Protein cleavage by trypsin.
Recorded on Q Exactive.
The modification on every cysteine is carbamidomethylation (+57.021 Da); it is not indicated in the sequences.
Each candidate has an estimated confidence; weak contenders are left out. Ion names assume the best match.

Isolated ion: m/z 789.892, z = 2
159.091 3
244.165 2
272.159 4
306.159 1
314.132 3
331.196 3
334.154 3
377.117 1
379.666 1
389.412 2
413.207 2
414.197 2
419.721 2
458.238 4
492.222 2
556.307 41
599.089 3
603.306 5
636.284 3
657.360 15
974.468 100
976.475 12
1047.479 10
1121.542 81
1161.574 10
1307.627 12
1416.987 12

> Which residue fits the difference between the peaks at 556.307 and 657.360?
They sit 101.053 apart, and that matches threonine (T) (residue mass 101.048).

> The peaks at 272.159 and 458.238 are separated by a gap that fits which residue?
The gap amounts to 186.079; the matching residue is tryptophan (W) at residue mass 186.079.

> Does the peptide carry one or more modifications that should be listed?
No modification to report.

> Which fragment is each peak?
244.165: y2 +PK; 331.196: y3 +S; 556.307: y5 +PQ; 657.360: y6 +T; 974.468: y8 +WM; 1121.542: y9 +F; 1307.627: y10 +W; 272.159: b3 +SAI; 458.238: b4 +W; 306.159: internal WF-CO; 334.154: internal WF; 414.197: internal TPQS; 159.091: imm(W)

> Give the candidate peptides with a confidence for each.
SAIWFWMTPQSPK [firm, 99%]

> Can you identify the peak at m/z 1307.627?
m/z 1307.627 is y10: the last 10 residues (WFWMTPQSPK), charge 1+.

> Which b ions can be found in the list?
b3 and b4.